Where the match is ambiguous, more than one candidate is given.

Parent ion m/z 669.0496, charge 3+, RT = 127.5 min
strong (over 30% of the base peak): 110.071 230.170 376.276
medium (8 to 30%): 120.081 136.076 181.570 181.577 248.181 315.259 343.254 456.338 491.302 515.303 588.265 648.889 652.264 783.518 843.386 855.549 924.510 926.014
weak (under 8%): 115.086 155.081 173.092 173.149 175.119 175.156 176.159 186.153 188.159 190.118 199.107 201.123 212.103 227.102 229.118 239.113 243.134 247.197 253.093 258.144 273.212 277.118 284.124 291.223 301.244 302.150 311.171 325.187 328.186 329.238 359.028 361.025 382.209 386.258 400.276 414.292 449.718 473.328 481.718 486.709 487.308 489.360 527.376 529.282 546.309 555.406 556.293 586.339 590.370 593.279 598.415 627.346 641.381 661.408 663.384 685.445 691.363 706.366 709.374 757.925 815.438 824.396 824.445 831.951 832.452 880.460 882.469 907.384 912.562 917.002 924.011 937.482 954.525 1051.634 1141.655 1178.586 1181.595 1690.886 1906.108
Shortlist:
1) [+229.1629]-ILVDLERLDW[+31.9898]DK[+229.1629] [0.90]
Mods: a TMT 6/10/11-plex tag on the N-terminus, dioxidation on W10 and a TMT 6/10/11-plex tag on K12 | Formula: C85[13C]8H151N19[15N]2O27 | Calculated mass: 2004.1297 Da | Precursor mass error: -1.4 ppm | Intensity explained: 39% | Cleavages seen: 10 of 11 | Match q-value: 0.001 | Source protein: Glycogen phosphorylase, muscle form (Pygm, Q9WUB3) | Location: 353-364 | Measured neutral mass: 2004.127 Da
Assignments: 230.170 = tag ion, 315.259 = a1+, 328.186 = internal LVD, 343.254 = b1+, 376.276 = y1+, 456.338 = b2+, 491.302 = y2+, 555.406 = b3+, 648.889 = b9++, 691.363 = y3-H2O+, 709.374 = y3+, 757.925 = b10++, 783.518 = b5+, 815.438 = b11++, 824.396 = y4+, 831.951 = y11++, 832.452 = y11++ isotope, 912.562 = b6+, 937.482 = y5+, 1051.634 = b7-NH3+

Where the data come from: The sample is from Mus musculus. The sample: strain: C57BL/6J background; material: hippocampus; time: postnatal day 20; extract: total proteome (phospho-enrichment flow-through), high-pH reversed-phase fraction; tmt mix: 5 control and 5 Ndr1/2 double knockout hippocampi; fraction: high-pH fraction 4. Peptides were generated by digestion with trypsin. MS/MS on Orbitrap Eclipse, fragmentation by HCD.